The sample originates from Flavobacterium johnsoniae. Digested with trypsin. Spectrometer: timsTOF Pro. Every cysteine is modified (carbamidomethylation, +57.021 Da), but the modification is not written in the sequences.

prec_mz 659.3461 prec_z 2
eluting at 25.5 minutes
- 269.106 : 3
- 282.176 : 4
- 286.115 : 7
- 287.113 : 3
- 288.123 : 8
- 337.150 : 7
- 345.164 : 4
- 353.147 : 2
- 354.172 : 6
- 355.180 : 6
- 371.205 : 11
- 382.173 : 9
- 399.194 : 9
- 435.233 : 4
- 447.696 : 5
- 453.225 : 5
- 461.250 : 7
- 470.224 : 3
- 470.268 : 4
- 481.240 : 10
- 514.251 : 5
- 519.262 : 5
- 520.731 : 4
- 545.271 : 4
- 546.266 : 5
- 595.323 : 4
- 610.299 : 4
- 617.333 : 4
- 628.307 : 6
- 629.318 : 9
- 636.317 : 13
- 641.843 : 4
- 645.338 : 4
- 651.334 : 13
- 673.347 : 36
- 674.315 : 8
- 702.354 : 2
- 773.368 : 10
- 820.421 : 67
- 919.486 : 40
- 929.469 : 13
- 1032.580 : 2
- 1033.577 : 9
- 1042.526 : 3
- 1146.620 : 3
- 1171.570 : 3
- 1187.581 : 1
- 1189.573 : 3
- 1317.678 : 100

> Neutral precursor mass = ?
Result 1316.678 Da; calc: (m/z − 1.00728) × 2.

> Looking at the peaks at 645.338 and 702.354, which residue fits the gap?
The distance between the peaks is 57.016, which fits the residue mass of glycine (G), 57.021.

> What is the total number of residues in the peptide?
12 residues.

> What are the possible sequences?
GNNIVFGPDKEK
Probability correct: 0.99

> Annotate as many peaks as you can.
673.347: y6
820.421: y7 +F
919.486: y8 +V
1032.580: y9 +I
1146.620: y10 +N
286.115: b3 +GNN
399.194: b4 +I
645.338: b6 +VF
702.354: b7 +G
1042.526: b10 +PDK
1171.570: b11 +E
382.173: b4-NH3
481.240: b5-NH3
628.307: b6-NH3
371.205: a4
1317.678: precursor
470.224: int(PDKE)

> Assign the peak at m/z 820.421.
The m/z 820.421 peak is y7, meaning the last 7 residues (FGPDKEK), charge 1+.

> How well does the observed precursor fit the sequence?
Taking 659.3435 as the calculated m/z, the error equals +3.9 ppm.